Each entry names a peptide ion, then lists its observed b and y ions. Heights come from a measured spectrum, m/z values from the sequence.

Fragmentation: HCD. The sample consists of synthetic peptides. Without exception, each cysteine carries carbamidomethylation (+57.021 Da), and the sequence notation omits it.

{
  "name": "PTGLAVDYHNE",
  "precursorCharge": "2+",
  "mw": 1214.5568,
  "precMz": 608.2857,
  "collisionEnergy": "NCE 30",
  "data": [[199.1077, 799, "b2"], [256.1292, 480, "b3"], [262.1034, 240, "y2"], [369.2133, 460, "b4"], [399.1623, 659, "y3"], [440.2504, 310, "b5"], [477.7376, 280, "b9^2"], [534.7591, 270, "b10^2"], [539.3188, 160, "b6"], [562.2256, 539, "y4"], [677.2526, 549, "y5"], [776.3210, 619, "y6"], [847.3581, 919, "y7"], [1017.4636, 999, "y9"], [1118.5112, 549, "y10"]]
}

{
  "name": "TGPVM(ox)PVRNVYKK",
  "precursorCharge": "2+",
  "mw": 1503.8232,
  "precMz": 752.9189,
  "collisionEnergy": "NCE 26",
  "data": [[147.1128, 200, "y1"], [256.1292, 80, "b3"], [275.2078, 549, "y2"], [355.1976, 150, "b4"], [438.2711, 170, "y3"], [484.7527, 90, "b9^2"], [502.2330, 190, "b5"], [534.2869, 330, "b10^2"], [575.8237, 130, "y9^2"], [615.8186, 340, "b11^2"], [651.3824, 70, "y5"], [673.8843, 629, "y11^2"], [679.8661, 999, "b12^2"], [702.3950, 130, "y12^2"], [807.4835, 60, "y6"], [854.4553, 70, "b8"], [968.4982, 70, "b9"], [1003.6047, 639, "y8"], [1067.5667, 390, "b10"], [1150.6401, 240, "y9"], [1230.6300, 659, "b11"], [1249.7085, 70, "y10"]]
}

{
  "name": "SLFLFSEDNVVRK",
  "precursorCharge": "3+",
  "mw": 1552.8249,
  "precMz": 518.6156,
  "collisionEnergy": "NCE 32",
  "data": [[147.1128, 30, "y1"], [201.1234, 529, "b2"], [303.2139, 110, "y2"], [308.2005, 20, "y5^2"], [348.1918, 210, "b3"], [365.7140, 30, "y6^2"], [402.2823, 130, "y3"], [430.2352, 80, "y7^2"], [461.2758, 10, "b4"], [473.7513, 340, "y8^2"], [501.3507, 70, "y4"], [547.2855, 999, "y9^2"], [603.8275, 420, "y10^2"], [615.3937, 230, "y5"], [677.3617, 480, "y11^2"], [730.4206, 230, "y6"], [859.4632, 210, "y7"], [946.4952, 589, "y8"], [1093.5636, 470, "y9"], [1206.6477, 20, "y10"]]
}

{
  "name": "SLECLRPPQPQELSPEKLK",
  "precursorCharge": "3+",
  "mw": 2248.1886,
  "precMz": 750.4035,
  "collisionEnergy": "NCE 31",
  "data": [[147.1128, 240, "y1"], [201.1234, 559, "b2"], [260.1969, 120, "y2"], [330.1660, 120, "b3"], [388.2918, 80, "y3"], [490.1966, 80, "b4"], [584.8323, 519, "y10^2"], [614.3872, 240, "y5"], [701.4192, 200, "y6"], [745.9143, 320, "y13^2"], [759.3818, 320, "b6"], [814.5033, 160, "y7"], [823.9648, 400, "y14^2"], [880.5069, 320, "y15^2"], [943.5459, 240, "y8"], [960.5222, 719, "y16^2"], [1025.0435, 999, "y17^2"], [1071.6045, 40, "y9"], [1081.5459, 440, "b9"], [1168.6572, 440, "y10"], [1306.6572, 40, "b11"]]
}

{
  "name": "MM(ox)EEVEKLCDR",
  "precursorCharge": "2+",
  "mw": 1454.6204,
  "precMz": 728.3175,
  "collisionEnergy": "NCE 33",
  "data": [[175.1190, 500, "y1"], [279.0832, 410, "b2"], [290.1459, 110, "y2"], [346.1814, 20, "y5^2"], [408.1258, 260, "b3"], [450.1765, 370, "y3"], [460.2369, 60, "y7^2"], [524.7582, 100, "y8^2"], [537.1683, 250, "b4"], [563.2606, 619, "y4"], [589.2795, 250, "y9^2"], [636.2368, 70, "b5"], [662.7972, 290, "y10^2"], [691.3556, 649, "y5"], [820.3982, 999, "y6"], [919.4666, 769, "y7"], [1006.4584, 30, "b8"], [1048.5092, 539, "y8"], [1177.5518, 869, "y9"]]
}

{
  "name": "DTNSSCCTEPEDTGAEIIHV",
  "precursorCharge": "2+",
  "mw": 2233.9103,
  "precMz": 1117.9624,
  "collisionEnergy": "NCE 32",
  "data": [[217.0819, 160, "b2"], [255.1452, 819, "y2"], [331.1248, 130, "b3"], [368.2292, 260, "y3"], [418.1569, 270, "b4"], [481.3133, 190, "y4"], [505.1889, 110, "b5"], [590.7958, 30, "y11^2"], [610.3559, 120, "y5"], [665.2195, 90, "b6"], [681.3930, 50, "y6"], [738.4145, 170, "y7"], [825.2502, 30, "b7"], [839.4622, 240, "y8"], [954.4891, 110, "y9"], [1055.3405, 30, "b9"], [1083.5317, 50, "y10"], [1180.5845, 999, "y11"], [1309.6271, 90, "y12"], [1410.6747, 60, "y13"]]
}

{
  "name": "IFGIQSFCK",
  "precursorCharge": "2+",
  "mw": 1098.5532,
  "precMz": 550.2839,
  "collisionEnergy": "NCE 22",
  "data": [[147.1128, 40, "y1"], [261.1598, 529, "b2"], [307.1435, 40, "y2"], [318.1812, 170, "b3"], [420.2076, 20, "y7^2"], [431.2653, 80, "b4"], [454.2119, 30, "y3"], [493.7419, 290, "y8^2"], [541.2439, 140, "y4"], [559.3239, 30, "b5"], [669.3025, 260, "y5"], [782.3865, 50, "y6"], [839.4080, 999, "y7"], [986.4764, 200, "y8"]]
}